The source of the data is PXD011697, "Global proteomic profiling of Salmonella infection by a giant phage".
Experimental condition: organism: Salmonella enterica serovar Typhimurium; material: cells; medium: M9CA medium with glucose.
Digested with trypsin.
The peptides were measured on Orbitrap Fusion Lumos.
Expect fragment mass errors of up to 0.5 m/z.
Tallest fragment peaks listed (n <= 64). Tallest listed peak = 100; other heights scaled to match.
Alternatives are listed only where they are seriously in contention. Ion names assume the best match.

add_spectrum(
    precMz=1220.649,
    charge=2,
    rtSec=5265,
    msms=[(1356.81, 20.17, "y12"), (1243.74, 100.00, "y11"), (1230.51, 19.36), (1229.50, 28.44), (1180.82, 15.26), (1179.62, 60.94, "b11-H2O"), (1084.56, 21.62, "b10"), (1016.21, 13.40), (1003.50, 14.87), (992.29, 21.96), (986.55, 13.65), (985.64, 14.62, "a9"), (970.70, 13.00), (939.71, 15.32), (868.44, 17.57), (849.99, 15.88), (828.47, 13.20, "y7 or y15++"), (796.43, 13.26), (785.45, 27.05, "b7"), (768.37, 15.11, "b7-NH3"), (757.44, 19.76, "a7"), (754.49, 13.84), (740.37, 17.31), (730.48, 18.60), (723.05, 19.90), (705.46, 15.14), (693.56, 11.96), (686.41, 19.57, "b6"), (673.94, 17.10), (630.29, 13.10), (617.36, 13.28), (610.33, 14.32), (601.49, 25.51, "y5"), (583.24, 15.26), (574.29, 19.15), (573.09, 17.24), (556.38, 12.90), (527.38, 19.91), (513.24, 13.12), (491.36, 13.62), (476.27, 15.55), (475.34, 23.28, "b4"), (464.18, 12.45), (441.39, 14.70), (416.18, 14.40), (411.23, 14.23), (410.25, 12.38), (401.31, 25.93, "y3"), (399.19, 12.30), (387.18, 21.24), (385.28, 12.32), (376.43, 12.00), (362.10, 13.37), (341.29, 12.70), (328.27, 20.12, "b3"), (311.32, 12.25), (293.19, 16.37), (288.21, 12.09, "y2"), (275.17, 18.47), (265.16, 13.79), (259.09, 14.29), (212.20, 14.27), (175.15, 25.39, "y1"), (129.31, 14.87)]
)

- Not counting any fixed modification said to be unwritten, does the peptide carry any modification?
  Modified: yes (oxidation on M4 and oxidation on M14).

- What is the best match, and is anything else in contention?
  LVDM(+15.99)PNVVEAIPGM(+15.99)NNITVILR (confidence 99%)

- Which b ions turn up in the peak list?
  b3, b4, b6, b7 and b10.